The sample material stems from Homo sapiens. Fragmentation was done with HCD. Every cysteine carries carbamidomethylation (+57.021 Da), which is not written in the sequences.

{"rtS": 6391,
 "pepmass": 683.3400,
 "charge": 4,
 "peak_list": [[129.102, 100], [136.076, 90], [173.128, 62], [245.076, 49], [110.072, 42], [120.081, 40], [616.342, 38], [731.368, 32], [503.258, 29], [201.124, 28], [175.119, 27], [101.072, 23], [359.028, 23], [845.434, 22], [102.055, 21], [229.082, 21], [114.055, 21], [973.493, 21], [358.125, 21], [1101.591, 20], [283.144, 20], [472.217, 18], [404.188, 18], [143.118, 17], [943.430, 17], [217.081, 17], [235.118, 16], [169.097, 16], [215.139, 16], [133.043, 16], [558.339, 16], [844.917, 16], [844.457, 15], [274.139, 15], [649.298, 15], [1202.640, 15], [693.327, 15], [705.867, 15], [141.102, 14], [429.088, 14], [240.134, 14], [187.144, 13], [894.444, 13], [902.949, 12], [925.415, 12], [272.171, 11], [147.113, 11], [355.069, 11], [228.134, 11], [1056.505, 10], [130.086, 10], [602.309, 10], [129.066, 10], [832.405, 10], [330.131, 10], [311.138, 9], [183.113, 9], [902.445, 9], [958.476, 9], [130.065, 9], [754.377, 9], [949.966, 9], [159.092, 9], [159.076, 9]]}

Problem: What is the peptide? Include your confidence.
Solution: [Acetyl]-ADELSEKQVYDAHTKEIDLVNRD
Match confidence: probable, 90%
Next best: nothing close

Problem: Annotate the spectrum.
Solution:
101.07: Imm-Q
102.06: Imm-E
110.07: Imm-H
114.06: b1
136.08: Imm-Y
229.08: b2
330.13: a3
358.13: b3
404.19: y3
472.22: b8^2
503.26: y4
616.34: y5
705.87: y12^2
731.37: y6
754.38: y13-H2O^2
844.46: y7
844.92: y14^2
894.44: y15^2
925.42: b8-H2O
943.43: b8
949.97: y16-NH3^2
958.48: y16^2
973.49: y8
1101.59: y9
1202.64: y10

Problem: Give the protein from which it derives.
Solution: Caveolin-1 (CAV1, Q03135), residues 33 to 55.

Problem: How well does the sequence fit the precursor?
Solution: The mass error is +6.0 ppm, as the calculated m/z is 683.3359.

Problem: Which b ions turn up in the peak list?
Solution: b1, b2, b3 and b8.

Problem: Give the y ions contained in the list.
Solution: y3, y4, y5, y6, y7, y8, y9, y10, y12, y14, y15 and y16.